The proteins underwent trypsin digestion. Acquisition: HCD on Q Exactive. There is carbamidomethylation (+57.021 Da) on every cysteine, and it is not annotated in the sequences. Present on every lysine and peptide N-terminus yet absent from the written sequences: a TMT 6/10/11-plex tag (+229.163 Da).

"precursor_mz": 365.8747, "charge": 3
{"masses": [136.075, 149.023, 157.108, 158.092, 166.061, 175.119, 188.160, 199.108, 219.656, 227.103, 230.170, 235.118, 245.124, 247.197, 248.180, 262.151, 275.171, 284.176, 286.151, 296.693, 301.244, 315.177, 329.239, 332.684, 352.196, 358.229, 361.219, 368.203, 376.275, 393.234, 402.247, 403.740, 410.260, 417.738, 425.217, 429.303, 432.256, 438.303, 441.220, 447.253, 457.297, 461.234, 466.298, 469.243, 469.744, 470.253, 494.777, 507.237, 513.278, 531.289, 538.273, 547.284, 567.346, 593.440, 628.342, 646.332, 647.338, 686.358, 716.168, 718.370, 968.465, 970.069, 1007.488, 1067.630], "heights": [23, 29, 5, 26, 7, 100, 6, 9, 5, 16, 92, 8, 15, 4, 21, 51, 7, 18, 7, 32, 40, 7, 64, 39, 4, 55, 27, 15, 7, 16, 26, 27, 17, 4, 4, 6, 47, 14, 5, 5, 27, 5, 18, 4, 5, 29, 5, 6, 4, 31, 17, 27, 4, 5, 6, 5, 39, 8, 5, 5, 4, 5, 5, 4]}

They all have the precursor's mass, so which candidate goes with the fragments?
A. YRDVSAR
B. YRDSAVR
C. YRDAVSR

The answer is C, YRDAVSR. b and y ions matched to peaks: 7 for A, 7 for B and 11 for C.

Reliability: very high, 99%
Explained peaks:
175.119 y1 +R
262.151 y2 +S
361.219 y3 +V
432.256 y4 +A
547.284 y5 +D
352.196 y6(2+) +R
393.234 b1 +Y
275.171 b2(2+) +R
332.684 b3(2+) +D
368.203 b4(2+) +A
417.738 b5(2+) +V
157.108 y1-H2O
158.092 y1-NH3
245.124 y2-NH3
686.358 y6-NH3
647.338 b3-NH3
718.370 b4-NH3
136.075 Imm-Y
230.170 whole tag